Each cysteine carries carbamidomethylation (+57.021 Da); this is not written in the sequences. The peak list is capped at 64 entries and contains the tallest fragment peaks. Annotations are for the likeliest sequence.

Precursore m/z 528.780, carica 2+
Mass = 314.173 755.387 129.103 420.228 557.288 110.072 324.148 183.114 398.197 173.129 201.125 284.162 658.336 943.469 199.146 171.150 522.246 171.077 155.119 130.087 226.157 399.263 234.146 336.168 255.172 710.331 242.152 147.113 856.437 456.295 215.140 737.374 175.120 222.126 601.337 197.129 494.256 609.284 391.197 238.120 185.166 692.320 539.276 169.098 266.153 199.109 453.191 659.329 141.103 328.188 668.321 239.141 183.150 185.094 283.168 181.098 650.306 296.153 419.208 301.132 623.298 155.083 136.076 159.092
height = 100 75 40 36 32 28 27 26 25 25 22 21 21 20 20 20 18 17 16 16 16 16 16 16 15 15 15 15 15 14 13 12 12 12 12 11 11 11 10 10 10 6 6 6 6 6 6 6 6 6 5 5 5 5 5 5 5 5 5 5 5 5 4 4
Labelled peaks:
* 147.113 = y1 +K
* 234.146 = y2 +S
* 420.228 = y3 +W
* 557.288 = y4 +H
* 658.336 = y5 +T
* 755.387 = y6 +P
* 856.437 = y7 +T
* 943.469 = y8 +S
* 201.125 = b2 +IS
* 129.103 = y1-H2O
* 130.087 = y1-NH3
* 539.276 = y4-H2O
* 737.374 = y6-H2O
* 183.114 = b2-H2O
* 284.162 = b3-H2O
* 173.129 = a2
* 336.168 = internal-PTH
* 522.246 = internal-PTHW
* 609.284 = internal-PTHWS
* 110.072 = imm. H
* 159.092 = imm. W
Best hit: ISTPTHWSK, probability 99%
Mods: none; Species: Homo sapiens

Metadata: Taxonomy: Homo sapiens. Fragmentation by HCD.